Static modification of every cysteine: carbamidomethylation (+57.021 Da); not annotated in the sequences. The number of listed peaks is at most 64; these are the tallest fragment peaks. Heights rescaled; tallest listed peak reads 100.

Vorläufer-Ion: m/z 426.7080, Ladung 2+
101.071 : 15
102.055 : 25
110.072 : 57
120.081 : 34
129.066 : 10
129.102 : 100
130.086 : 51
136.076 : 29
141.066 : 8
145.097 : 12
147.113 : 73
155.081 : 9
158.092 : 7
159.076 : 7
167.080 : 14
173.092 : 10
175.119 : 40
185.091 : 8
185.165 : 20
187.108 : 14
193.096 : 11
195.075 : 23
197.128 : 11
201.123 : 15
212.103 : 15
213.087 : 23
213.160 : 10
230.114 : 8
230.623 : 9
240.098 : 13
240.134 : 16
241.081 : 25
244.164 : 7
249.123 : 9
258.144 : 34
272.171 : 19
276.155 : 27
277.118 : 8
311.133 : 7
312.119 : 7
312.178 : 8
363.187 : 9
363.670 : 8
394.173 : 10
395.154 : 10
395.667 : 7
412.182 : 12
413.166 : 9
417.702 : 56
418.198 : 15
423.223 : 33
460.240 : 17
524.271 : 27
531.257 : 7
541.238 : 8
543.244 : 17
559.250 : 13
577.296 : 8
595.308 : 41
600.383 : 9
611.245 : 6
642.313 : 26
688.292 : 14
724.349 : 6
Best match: QEATFEK
Confidence: 0.99
Modified residues: none
Elemental formula: C37H57N9O14
Monoisotopic mass: 851.4025 Da
Bonds covered: 6 of 6
Protein's organism: Mus musculus
Order not shown by the fragments: none
Annotation: y1 +K 147.113; y2 +E 276.155; y3 +F 423.223; y4 +T 524.271; y5 +A 595.308; y6 +E 724.349; y1-H2O 129.102; y1-NH3 130.086; y2-H2O 258.144; y5-H2O 577.296; b2-H2O 240.098; b2-NH3 241.081; b3-H2O 311.133; b3-NH3 312.119; b4-H2O 412.182; b4-NH3 413.166; b5-H2O 559.250; b6-H2O 688.292; a1 101.071; a2 230.114; parent-H2O++ 417.702; parent-NH3++ 418.198; internal AT-CO 145.097; internal AT-H2O 155.081; internal AT 173.092; internal TF 249.123; internal FE 277.118; imm E 102.055; imm F 120.081

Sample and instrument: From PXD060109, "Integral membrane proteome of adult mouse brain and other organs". organism=Mus musculus. The sample: genotype: wild type; material: lung; extract: integral membrane fraction (carbonate-extracted); time: adult. Digestion: trypsin.